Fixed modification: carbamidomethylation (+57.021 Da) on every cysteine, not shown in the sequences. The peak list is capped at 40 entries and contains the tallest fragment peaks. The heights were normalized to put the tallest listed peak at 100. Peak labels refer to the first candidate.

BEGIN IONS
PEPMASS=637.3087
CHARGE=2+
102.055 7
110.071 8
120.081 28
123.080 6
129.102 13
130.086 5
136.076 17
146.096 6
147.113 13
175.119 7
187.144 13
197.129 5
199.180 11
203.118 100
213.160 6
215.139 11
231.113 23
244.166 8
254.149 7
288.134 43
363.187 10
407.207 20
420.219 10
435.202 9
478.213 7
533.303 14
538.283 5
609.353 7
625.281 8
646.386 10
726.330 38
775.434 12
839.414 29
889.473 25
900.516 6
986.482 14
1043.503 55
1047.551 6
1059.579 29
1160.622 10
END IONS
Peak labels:
- a2, 203.118
- y9, 1043.503
- b3, 288.134
- y6, 726.330
- y7, 839.414
- F immonium, 120.081
- b2, 231.113
- a4, 407.207
- y8, 986.482
- y1, 147.113
- internal-IT-28, 187.144
- y1-18, 129.102
- internal-IT, 215.139
- y3, 363.187
- b4, 435.202
- y5, 625.281
- E immonium, 102.055
- y4, 478.213
- y1-17, 130.086
- internal-IT-18, 197.129
Proposed sequence: [Delta:H(2)C(2)]-GFGFITFDSEK
Confidence: moderate, 80%
Not ruled out: none found
Observed mass: 1272.603 Da

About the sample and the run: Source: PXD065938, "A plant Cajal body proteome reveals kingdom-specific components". The origin of the sample is Nicotiana benthamiana. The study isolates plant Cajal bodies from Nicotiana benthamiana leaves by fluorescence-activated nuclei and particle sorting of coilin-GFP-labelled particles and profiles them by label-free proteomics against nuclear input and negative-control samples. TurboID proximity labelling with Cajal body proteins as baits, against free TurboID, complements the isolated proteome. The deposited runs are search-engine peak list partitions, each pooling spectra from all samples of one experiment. Experimental condition: material: leaf nuclear fractions and isolated Cajal bodies; extract: fluorescence-activated sorted nuclei and particles, crosslink reversed; method: label-free, Orbitrap Exploris 480, top20 HCD; pooled peak list. The enzyme used for digestion was trypsin. Peaks come from MaxQuant's processed lists, in which most multiply charged fragments are given as 1+.